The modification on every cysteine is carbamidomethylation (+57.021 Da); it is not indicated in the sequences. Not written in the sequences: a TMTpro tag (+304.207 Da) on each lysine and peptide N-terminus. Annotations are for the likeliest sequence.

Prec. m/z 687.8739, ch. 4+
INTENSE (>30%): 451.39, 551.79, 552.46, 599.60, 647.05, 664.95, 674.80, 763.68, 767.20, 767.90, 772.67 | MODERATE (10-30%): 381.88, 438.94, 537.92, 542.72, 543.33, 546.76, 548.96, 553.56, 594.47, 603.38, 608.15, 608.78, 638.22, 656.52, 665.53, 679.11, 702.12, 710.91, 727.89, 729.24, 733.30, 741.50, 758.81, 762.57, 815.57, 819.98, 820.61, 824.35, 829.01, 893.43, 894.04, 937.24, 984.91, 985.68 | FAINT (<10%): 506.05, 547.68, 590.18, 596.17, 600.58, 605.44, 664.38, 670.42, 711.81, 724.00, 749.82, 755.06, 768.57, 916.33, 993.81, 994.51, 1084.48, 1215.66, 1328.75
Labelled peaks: 451.39 -> y1 +K | 552.46 -> y2 +T | 665.53 -> y3 +L | 762.57 -> y4 +P | 381.88 -> y4(2+) | 438.94 -> y5(2+) +N | 603.38 -> y8(2+) +LES | 647.05 -> y9(2+) +S | 710.91 -> y10(2+) +Q | 767.90 -> y11(2+) +I | 824.35 -> y12(2+) +L | 594.47 -> b3 +TTS | 741.50 -> b4 +F | 1215.66 -> b8 | 1328.75 -> b9 +I | 664.95 -> b9(2+) | 729.24 -> b10(2+) +Q | 772.67 -> b11(2+) +S | 829.01 -> b12(2+) +L | 893.43 -> b13(2+) +E | 937.24 -> b14(2+) +S | 702.12 -> y10-18(2+) | 1084.48 -> b7-18 | 763.68 -> b11-18(2+) | 819.98 -> b12-18(2+) | 553.56 -> y2+i
Best match: TTSFCNSLIQSLESNPLTK (prob. 99%)
Formula: C107[13C]14H200N26[15N]4O39S; Calculated mass: 2747.4661 Da; Mass error: +0.2 ppm; Cleavages seen: 14 of 18; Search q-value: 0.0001; From protein: Retinal-specific phospholipid-transporting ATPase ABCA4 (Abca4, O35600); Location: 366-384; Species: Mus musculus

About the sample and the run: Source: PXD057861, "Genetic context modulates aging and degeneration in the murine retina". The biological source of the sample is Mus musculus. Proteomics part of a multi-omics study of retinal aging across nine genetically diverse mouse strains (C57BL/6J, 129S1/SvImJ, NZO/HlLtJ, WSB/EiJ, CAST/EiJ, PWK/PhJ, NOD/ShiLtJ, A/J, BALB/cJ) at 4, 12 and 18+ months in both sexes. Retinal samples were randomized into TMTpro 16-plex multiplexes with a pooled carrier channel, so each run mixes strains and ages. Sample conditions: material: retina; mixed conditions: nine mouse strains at 4, 12 and 18 months, both sexes, plus pooled carrier channel. Digested with trypsin. Note that the data were acquired on Orbitrap Eclipse with CID fragmentation. Fragment m/z values are accurate only to about 0.5.